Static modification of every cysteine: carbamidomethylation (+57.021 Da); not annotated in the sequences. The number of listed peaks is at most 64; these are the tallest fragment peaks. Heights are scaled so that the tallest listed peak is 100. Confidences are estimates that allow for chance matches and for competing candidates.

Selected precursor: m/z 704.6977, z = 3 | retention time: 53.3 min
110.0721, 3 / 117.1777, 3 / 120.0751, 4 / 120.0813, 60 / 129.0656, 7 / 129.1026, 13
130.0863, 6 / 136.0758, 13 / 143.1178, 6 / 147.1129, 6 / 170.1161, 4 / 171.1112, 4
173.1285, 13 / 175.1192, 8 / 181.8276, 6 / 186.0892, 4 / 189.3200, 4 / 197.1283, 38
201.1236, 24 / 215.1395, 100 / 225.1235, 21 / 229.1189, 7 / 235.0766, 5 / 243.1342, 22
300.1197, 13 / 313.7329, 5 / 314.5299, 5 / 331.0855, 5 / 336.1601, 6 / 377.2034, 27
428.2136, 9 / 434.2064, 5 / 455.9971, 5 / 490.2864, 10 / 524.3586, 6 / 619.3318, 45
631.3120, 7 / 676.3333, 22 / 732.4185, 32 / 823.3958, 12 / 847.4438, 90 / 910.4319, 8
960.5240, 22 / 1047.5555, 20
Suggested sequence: ELPSDKFTFSLDIEITEK (near certain)
Calculated mass: 2111.0674 Da
Bond coverage: 9 of 17
Precursor neutral mass: 2111.071 Da
Order not shown by the fragments: E1-L2, P3-F9, T16-E17
Marked peaks:
m/z 120.08: immonium F
m/z 129.10: y1-H2O
m/z 130.09: y1-NH3
m/z 147.11: y1
m/z 173.13: int(SL-CO)
m/z 201.12: int(SL)
m/z 215.14: a2
m/z 225.12: b2-H2O
m/z 229.12: int(LD)
m/z 243.13: b2
m/z 300.12: int(PSD)
m/z 377.20: y3
m/z 428.21: int(PSDK)
m/z 490.29: y4
m/z 619.33: y5
m/z 676.33: int(PSDKFT)
m/z 732.42: y6
m/z 847.44: y7
m/z 960.52: y8
m/z 1047.56: y9

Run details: Sampled organism(s): Homo sapiens. Cleaved with trypsin. Fragmented by HCD.